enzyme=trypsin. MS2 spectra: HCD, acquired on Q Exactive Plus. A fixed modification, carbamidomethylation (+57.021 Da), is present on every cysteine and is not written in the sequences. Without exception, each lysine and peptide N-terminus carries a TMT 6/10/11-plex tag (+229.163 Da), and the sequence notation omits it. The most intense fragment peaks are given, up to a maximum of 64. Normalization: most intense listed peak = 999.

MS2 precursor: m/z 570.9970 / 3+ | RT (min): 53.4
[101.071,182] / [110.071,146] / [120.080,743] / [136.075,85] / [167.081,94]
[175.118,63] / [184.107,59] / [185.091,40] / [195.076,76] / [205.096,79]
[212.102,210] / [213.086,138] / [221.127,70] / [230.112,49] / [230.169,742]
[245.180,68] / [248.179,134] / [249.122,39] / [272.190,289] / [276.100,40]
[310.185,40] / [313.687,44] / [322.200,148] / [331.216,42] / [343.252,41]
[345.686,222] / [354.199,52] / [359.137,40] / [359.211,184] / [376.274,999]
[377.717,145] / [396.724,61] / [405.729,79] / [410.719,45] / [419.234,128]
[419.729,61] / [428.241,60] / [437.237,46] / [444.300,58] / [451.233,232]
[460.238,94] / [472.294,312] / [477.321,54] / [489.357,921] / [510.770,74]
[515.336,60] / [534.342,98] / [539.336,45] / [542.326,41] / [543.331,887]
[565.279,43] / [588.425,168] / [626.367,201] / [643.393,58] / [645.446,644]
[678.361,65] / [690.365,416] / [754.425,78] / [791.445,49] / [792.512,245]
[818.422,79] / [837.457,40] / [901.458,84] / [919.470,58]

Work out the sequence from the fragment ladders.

Converting the precursor at m/z 570.9970 (3+) to neutral mass gives 1709.969 Da.

y ions in order from the C-terminus, measured from water plus a proton (19.018):
y1 376.274: +357.256 = K(+229.16)
y2 489.357: +113.083 = L/I
y3 588.425: +99.068 = V
y4 645.446: +57.021 = G
y5 792.512: +147.066 = F
From the final y ion to the full peptide (MH+): 918.46 = an unread stretch

b series | from N-terminus | start H+ (1.007):
b1 359.211: +358.204 = E with the terminal +229.16
b2 472.294: +113.083 = L/I
b3 543.331: +71.037 = A
b4 690.365: +147.034 = M(+15.99)
b5 818.422: +128.057 = Q
b6 919.470: +101.048 = T

The matched peptide is ELAM[Oxidation]QTFGVLK, calculated mass 1709.979 Da. Caveat: nothing in these steps tells L from I.

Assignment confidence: secure, 99%
Peak assignments:
101.071 → imm. Q
120.080 → imm. F
205.096 → internal-FG
212.102 → internal-QT-H2O
221.127 → internal-TF-CO
230.112 → internal-QT
230.169 → cleaved tag
245.180 → y2++
249.122 → internal-TF
276.100 → internal-M[Oxidation]Q
331.216 → a1
359.211 → b1
376.274 → y1
444.300 → a2
472.294 → b2
489.357 → y2
515.336 → a3
543.331 → b3
588.425 → y3
626.367 → b4-CH4SO
645.446 → y4
690.365 → b4
754.425 → b5-CH4SO
792.512 → y5
818.422 → b5
901.458 → b6-H2O
919.470 → b6